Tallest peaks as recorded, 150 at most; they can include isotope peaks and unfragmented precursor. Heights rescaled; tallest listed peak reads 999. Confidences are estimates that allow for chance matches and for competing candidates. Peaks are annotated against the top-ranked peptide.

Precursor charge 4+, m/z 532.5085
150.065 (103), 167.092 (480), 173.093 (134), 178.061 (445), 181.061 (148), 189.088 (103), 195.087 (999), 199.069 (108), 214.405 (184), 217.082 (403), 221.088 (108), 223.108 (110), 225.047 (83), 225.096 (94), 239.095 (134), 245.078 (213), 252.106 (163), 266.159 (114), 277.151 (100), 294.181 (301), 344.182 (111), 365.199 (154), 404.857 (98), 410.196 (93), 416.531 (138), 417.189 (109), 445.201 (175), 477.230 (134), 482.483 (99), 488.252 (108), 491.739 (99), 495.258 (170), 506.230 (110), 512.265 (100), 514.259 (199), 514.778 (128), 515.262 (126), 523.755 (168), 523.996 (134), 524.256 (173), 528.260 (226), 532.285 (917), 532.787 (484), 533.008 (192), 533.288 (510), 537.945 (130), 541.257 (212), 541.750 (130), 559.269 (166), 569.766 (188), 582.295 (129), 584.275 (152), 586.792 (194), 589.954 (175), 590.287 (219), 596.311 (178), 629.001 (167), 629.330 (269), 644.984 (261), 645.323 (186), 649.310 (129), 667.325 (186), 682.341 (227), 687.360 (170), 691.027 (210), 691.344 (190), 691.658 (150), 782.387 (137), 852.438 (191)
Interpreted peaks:
167.092 → a2
195.087 → b2
252.106 → b3
277.151 → y2-NH3
294.181 → y2
365.199 → b4
488.252 → y4
495.258 → y9 2+
528.260 → prec-NH3 4+
541.257 → b6-H2O
559.269 → b6
569.766 → b11 2+
644.984 → y18 3+
645.323 → y18 3+ isotope
682.341 → y6
852.438 → y8
Call: GHGLGHGHEQQHGLGHGHKF [90%]
Theoretical neutral mass: 2126.0055 Da; Protein match: Kininogen-1 (KNG1, P01042); Residues: 458-477; Neutral mass: 2126.005 Da

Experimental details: Sample: Homo sapiens. Conditions of this sample: material: blood serum; clinical group: healthy; extract: endogenous peptides (below 10 kDa ultrafiltrate, C18 desalted). Was there a digestion step? No, the peptides were measured without protease treatment. Source instrument: Q Exactive HF.